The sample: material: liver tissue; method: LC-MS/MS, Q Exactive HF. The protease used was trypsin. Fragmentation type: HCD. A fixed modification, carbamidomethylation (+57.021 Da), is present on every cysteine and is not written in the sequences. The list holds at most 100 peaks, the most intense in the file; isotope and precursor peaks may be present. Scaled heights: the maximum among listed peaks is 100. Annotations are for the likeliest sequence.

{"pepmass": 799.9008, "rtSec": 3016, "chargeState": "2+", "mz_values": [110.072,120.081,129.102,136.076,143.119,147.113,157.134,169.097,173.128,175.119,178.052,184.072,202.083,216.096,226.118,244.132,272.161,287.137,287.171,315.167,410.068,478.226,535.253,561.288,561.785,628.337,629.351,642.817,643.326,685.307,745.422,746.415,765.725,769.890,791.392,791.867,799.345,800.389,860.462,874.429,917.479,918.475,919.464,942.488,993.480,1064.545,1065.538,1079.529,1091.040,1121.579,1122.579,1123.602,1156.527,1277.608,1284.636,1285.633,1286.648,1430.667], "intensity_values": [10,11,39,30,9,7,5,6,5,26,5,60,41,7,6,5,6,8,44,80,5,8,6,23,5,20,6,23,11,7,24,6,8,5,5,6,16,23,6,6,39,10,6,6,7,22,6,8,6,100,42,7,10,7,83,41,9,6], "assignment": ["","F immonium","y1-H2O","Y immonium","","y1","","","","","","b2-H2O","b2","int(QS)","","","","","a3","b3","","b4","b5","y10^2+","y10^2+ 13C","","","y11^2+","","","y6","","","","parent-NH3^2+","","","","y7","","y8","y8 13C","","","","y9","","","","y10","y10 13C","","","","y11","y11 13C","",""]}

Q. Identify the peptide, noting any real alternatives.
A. (+43.01)-SAIYGFGDQSNLRK
How sure: 99%

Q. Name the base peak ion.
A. The peak at m/z 1121.579 comes from y10, that is, the last 10 residues (GFGDQSNLRK), charge 1+.

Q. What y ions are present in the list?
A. y1, y6, y7, y8, y9, y10 and y11.

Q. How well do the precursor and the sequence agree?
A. Theoretical m/z 799.8997; mass error +1.4 ppm.

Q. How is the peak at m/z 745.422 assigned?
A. mz=745.422; ion=y6; description=the last 6 residues (QSNLRK), charge 1+